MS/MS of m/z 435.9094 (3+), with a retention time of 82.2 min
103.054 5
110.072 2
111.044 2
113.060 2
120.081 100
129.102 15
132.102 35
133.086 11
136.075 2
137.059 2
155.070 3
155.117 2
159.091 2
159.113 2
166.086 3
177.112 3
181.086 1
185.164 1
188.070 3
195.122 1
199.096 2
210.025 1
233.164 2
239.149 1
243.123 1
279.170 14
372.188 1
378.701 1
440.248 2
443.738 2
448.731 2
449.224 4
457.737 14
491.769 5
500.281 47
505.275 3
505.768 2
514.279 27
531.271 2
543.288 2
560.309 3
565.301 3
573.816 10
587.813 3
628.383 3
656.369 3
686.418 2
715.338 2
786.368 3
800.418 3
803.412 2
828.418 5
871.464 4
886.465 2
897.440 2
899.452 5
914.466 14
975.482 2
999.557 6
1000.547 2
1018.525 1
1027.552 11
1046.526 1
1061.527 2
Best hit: KAGDLRDTGIFL
Assignment confidence: 0.90
Modifications: none; Chemical formula: C58H96N16O18; Monoisotopic mass: 1304.7089 Da; Error: -1.9 ppm; Share of listed intensity explained: 57%; Backbone bonds with an ion: 5 of 11; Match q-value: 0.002; Protein match: X-ray repair cross-complementing protein 6 (XRCC6, P12956); Location: 189-200; Taxon: Homo sapiens; Precursor neutral mass: 1304.706 Da
Assigned peaks: 120.081: b3-H2O++; 132.102: y1; 239.149: b3-H2O; 279.170: y2; 372.188: b4; 378.701: b7++; 448.731: b9-H2O++; 449.224: b9-NH3++; 457.737: b9++; 505.275: b10-H2O++; 505.768: b10-NH3++; 514.279: b10++; 587.813: b11++; 886.465: a9; 897.440: b9-NH3; 914.466: b9; 999.557: a10; 1027.552: b10

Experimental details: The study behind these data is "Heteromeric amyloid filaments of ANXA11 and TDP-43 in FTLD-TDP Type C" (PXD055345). The biological material was derived from Homo sapiens. Digestion: chymotrypsin. Instrument used: Q Exactive Plus. Fragmentation used: HCD.